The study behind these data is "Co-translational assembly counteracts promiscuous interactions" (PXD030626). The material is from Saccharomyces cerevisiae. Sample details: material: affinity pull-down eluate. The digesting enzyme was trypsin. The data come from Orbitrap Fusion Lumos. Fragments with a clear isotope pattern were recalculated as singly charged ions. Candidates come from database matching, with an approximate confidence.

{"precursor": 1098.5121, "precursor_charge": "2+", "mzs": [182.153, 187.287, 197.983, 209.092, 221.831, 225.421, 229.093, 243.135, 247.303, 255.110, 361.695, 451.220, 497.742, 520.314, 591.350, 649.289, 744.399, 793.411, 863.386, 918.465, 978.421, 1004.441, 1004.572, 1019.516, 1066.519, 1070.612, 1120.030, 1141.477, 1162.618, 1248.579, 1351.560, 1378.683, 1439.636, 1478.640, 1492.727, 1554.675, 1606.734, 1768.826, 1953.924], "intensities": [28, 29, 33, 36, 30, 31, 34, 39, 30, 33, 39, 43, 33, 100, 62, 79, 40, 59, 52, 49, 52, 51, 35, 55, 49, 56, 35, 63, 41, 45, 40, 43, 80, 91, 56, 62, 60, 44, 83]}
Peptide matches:
1) NNAQFENSEQIQSDAPYLK (prob. 90%)
Mods: none
Elemental formula: C94H142N26O35
Precursor error: -1.6 ppm
Explained intensity: 23%
Bonds covered: 8 of 18
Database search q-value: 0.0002
From protein: Uncharacterized protein YGL082W (YGL082W, P53155)
Residues: 163-181
Species: Saccharomyces cerevisiae
Observed mass: 2195.010 Da
Order taken from the database: A3-Q4, F5-E6, S8-E9, Q10-Q12, S13-D14, P16-K19
Labelled peaks:
m/z 229.093: b2
m/z 520.314: y4
m/z 591.350: y5
m/z 793.411: y7
m/z 1162.618: y10
m/z 1378.683: y12
m/z 1492.727: y13
m/z 1768.826: y15